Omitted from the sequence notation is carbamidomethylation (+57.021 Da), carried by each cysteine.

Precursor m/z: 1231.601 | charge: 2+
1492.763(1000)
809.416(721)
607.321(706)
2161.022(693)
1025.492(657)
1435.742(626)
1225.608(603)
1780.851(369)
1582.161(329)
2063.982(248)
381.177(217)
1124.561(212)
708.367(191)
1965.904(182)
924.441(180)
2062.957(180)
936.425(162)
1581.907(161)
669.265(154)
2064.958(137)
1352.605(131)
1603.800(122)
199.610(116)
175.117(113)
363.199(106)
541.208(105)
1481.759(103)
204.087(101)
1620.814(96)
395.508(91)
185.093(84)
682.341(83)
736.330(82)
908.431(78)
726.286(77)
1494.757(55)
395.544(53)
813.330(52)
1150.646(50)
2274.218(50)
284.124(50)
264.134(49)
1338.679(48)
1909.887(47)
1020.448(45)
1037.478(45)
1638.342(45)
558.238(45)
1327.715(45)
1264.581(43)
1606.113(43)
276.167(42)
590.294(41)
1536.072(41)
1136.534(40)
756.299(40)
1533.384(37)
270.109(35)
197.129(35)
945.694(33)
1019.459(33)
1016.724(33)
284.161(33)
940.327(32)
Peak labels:
  1492.763 y14
  809.416 y7
  607.321 y5
  2161.022 y20
  1025.492 y9
  1435.742 y13
  1225.608 y11
  1780.851 y16
  2063.982 y19
  381.177 int(PPGE)
  1124.561 y10
  708.367 y6
  924.441 y8
  669.265 int(PPGECQ)
  1603.800 y15-17
  175.117 y1
  363.199 y3
  541.208 int(PPGEC)
  1620.814 y15
  185.093 int(SP)
  682.341 b7
  284.124 int(PGE)
  1338.679 y12
  1909.887 y17
  276.167 y2
  590.294 y5-17
  197.129 b2-18
  284.161 b3-18
Proposed peptides: {"ITSPPGECQGPITVTDTTPFSTR": 0.99}
Elemental formula: C105H168N28O38S
Bond coverage: 18 of 22
Measured neutral mass: 2461.187 Da

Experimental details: Source species: Schistosoma mansoni. Digestion: trypsin.